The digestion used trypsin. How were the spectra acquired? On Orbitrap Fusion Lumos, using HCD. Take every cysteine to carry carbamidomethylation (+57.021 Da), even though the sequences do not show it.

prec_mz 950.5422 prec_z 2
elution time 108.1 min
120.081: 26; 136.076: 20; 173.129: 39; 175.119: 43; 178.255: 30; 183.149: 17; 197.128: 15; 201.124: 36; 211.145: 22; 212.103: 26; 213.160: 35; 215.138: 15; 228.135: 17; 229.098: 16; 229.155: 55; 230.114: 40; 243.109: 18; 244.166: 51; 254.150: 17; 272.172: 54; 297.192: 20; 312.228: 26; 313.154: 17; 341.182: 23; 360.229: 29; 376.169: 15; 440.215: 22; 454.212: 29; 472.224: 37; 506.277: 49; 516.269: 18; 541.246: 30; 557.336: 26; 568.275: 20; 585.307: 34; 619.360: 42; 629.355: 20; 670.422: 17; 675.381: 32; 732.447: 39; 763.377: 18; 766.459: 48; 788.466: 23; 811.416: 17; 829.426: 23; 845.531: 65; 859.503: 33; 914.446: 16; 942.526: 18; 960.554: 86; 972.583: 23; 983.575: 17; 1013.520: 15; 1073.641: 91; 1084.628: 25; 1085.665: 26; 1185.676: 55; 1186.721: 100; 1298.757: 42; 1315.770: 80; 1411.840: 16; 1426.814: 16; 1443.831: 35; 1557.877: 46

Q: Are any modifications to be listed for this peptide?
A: No modification to report.

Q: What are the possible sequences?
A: AGTLNQELLDLLITMVR (0.90)

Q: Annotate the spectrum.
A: 175.119 is y1, 197.128 is int(TL-H2O), 212.103 is b3-H2O, 215.138 is int(TL), 228.135 is int(LN), 230.114 is b3, 243.109 is int(NQ), 440.215 is b5-NH3, 506.277 is y4, 568.275 is b6-NH3, 585.307 is b6, 619.360 is y5, 732.447 is y6, 845.531 is y7, 960.554 is y8, 1073.641 is y9, 1186.721 is y10, 1298.757 is y11-NH3, 1315.770 is y11, 1426.814 is y12-NH3, 1443.831 is y12, 1557.877 is y13

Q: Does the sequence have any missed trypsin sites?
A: None.

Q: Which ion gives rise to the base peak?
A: m/z 1186.721, ion y10, the last 10 residues (LLDLLITMVR), charge 1+.

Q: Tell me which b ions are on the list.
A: b3 and b6.

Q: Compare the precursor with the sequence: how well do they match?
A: The error is +10.5 ppm relative to the theoretical m/z of 950.5322.